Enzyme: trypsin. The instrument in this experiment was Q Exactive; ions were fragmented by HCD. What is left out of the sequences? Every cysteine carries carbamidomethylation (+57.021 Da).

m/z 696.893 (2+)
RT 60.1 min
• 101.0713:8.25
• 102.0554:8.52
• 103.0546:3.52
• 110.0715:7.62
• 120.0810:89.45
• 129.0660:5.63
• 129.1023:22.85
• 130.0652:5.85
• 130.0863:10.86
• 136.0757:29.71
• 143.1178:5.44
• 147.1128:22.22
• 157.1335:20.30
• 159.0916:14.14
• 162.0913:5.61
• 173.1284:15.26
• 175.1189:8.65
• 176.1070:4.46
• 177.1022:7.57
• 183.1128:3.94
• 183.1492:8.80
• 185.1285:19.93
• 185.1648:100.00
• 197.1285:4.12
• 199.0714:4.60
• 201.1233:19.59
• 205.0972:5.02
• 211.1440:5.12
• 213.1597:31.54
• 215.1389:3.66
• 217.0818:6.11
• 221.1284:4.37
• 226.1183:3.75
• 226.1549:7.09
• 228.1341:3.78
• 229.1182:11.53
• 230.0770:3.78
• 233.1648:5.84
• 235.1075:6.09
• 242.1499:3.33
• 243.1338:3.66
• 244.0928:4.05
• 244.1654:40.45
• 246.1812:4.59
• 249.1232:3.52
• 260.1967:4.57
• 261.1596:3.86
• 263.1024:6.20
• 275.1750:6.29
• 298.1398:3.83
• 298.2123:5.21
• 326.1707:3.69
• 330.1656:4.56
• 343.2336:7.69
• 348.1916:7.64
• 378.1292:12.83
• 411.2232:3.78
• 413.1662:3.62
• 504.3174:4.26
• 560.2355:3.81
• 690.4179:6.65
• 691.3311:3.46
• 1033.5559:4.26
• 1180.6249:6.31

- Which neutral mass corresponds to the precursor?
  1391.771 Da, where the mass equals 2 times (m/z − 1.00728).

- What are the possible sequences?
  VIFDDISLFVPK
Confidence: 99%

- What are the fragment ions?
  immonium F 120.0810
y1-H2O 129.1023
y1-NH3 130.0863
y1 147.1128
internal IS-CO 173.1284
internal IS-H2O 183.1128
a2 185.1648
internal VP 197.1285
internal IS 201.1233
b2 213.1597
y2-H2O 226.1549
internal DI 229.1182
internal IF-CO 233.1648
internal FD-CO 235.1075
y2 244.1654
internal IF 261.1596
internal FD 263.1024
y3 343.2336
internal SLF 348.1916
internal FDD 378.1292
y6 690.4179
y9 1033.5559
y10 1180.6249

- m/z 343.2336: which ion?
  What appears at m/z 343.2336 is y3, namely the last 3 residues (VPK), charge 1+.